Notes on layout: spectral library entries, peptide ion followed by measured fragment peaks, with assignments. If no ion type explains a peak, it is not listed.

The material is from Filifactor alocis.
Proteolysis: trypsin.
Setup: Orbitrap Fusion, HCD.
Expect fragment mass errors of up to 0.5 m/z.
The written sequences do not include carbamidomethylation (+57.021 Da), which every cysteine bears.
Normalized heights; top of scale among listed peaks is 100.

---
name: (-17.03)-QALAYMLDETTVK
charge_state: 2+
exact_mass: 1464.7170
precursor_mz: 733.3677
peak_mz: [147.09, 155.04, 246.19, 268.04, 296.05, 339.10, 347.09, 367.11, 368.20, 448.33, 502.23, 530.23, 559.32, 577.36, 661.27, 692.33, 693.33, 725.26, 805.33, 806.38, 936.32, 937.29, 1099.37, 1100.34, 1170.57, 1171.50]
relInt: [12, 4, 5, 21, 74, 17, 9, 100, 17, 14, 10, 37, 9, 8, 7, 38, 13, 11, 69, 21, 77, 43, 68, 29, 12, 5]
ann: ["y1", "a2", "y2", "a3", "b3", "a4", "y3", "b4", "b4 isotope", "y4", "a5", "b5", "y5-H2O", "y5", "b6", "y6", "y6 isotope", "parent-NH3^2", "y7", "y7 isotope", "y8", "y8 isotope", "y9", "y9 isotope", "y10", "y10 isotope"]
Confidence: high, 99%

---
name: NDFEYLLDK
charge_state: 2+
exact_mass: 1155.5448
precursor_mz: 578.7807
peak_mz: [147.01, 201.98, 212.01, 212.97, 230.03, 245.13, 262.05, 359.08, 360.11, 375.16, 376.16, 377.15, 488.26, 489.18, 651.30, 652.26, 780.38, 781.35, 927.37, 928.42, 1042.51, 1043.39]
relInt: [26, 45, 9, 14, 93, 9, 70, 9, 14, 77, 9, 39, 54, 21, 94, 32, 100, 37, 95, 57, 19, 15]
ann: ["y1", "a2", "b2-H2O", "b2-NH3", "b2", "y2-NH3 or y4^2", "y2", "b3-H2O", "b3-NH3", "y3", "y3 isotope", "b3", "y4", "y4 isotope", "y5", "y5 isotope", "y6", "y6 isotope", "y7", "y7 isotope", "y8", "y8 isotope"]
Confidence: high, 99%